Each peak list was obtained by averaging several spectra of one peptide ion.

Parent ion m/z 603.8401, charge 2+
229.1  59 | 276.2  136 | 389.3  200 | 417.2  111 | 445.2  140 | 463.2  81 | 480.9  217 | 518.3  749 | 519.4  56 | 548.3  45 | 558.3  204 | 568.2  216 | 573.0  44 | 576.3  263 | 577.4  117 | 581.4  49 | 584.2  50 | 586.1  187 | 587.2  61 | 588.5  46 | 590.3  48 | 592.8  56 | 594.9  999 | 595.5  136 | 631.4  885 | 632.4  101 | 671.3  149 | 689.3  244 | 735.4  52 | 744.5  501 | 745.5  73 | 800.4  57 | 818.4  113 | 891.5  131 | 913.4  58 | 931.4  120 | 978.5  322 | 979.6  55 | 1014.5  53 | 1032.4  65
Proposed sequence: LDSFLIEITR
Certainty: confident
Modified residues: none
Formula: C55H91N13O17
Intensity explained: 85%
Bond coverage: 8 of 9
Order not fixed by the main ion series: L1-D2
Labelled peaks:
| m/z | ion |
|---|---|
| 229.1 | b2 |
| 276.2 | y2 |
| 389.3 | y3 |
| 445.2 | b4-H2O |
| 463.2 | b4 |
| 480.9 | y8-H2O²⁺ |
| 518.3 | y4 |
| 519.4 | y4 13C |
| 548.3 | a5 |
| 558.3 | b5-H2O |
| 576.3 | b5 |
| 577.4 | b5 13C |
| 594.9 | p-H2O²⁺ |
| 631.4 | y5 |
| 632.4 | y5 13C |
| 671.3 | b6-H2O |
| 689.3 | b6 |
| 744.5 | y6 |
| 745.5 | y6 13C |
| 800.4 | b7-H2O |
| 818.4 | b7 |
| 891.5 | y7 |
| 913.4 | b8-H2O |
| 931.4 | b8 |
| 978.5 | y8 |
| 979.6 | y8 13C |
| 1014.5 | b9-H2O |
| 1032.4 | b9 |

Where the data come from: The origin of the sample is Schizosaccharomyces pombe. MS2 fragmentation method: CID. Fragment masses are of low resolution, good to about 0.5 m/z.